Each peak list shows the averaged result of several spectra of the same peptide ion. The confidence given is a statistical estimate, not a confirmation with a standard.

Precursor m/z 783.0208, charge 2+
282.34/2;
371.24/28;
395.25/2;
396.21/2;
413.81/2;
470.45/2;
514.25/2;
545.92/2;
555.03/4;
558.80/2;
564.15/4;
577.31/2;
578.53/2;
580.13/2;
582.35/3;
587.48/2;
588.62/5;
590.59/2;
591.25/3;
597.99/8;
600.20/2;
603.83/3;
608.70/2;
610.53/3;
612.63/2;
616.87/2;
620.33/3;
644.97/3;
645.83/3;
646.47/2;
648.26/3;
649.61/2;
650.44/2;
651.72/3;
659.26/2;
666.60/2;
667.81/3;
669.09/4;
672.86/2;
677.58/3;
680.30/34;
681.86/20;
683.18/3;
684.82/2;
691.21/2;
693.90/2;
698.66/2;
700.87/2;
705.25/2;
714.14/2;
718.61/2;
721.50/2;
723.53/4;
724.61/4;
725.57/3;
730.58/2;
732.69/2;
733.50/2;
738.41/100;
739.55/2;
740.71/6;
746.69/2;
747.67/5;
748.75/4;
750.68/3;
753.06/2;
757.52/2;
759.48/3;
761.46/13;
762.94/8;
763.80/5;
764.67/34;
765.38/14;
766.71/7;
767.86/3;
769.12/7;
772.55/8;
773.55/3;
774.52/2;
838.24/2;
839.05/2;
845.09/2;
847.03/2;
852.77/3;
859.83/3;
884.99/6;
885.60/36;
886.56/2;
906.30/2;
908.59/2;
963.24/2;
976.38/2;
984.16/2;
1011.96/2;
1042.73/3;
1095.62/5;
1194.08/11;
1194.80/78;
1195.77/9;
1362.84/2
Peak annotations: [(371.24, "y4"), (680.30, "y7"), (772.55, "b5"), (885.60, "b6"), (1194.80, "b9"), (773.55, "b5 13C"), (886.56, "b6 13C"), (1195.77, "b9 13C")]
Best hit: [+304.2054]-GLALLLPIVPAIA, probability 0.99
Mods: an iTRAQ 8-plex tag on the N-terminus
Share of listed intensity explained: 32%
Bonds covered: 3 of 12
Protein match: Photosystem II reaction center proteins PsbY, chloroplastic (PSBY, O49347)
Protein positions: 84-96
Protein's organism: Arabidopsis thaliana
Order not shown by the fragments: G1-L5, P7-V9, P10-A13

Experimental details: The sample comes from Arabidopsis thaliana. Fragmentation = CID. Fragment masses are of low resolution, good to about 0.5 m/z.